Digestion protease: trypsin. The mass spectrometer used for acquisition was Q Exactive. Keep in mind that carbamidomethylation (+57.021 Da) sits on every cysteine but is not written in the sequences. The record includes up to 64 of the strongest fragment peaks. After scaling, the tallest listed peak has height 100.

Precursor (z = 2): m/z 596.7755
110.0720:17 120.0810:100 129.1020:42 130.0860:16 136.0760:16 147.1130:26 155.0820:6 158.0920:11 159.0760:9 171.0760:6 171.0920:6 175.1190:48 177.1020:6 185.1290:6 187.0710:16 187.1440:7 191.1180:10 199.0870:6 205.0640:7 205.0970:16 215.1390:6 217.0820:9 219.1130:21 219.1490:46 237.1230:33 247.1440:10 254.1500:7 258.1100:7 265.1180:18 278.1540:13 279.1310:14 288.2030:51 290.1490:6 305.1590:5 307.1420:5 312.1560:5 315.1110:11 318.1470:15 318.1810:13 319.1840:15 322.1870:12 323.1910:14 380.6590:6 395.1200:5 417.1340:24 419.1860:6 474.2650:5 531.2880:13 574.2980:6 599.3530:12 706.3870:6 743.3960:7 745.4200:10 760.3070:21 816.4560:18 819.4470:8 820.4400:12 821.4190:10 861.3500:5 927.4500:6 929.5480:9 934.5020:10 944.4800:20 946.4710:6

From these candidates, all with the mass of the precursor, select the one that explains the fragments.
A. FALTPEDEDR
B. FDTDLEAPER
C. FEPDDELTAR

A.

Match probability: 99%
Explained peaks:
imm F 120.08
y1-NH3 158.09
y1 175.12
a2 191.12
b2 219.11
y2 290.15
y6 2+ 380.66
y3 419.19
y6 760.31
y7 861.35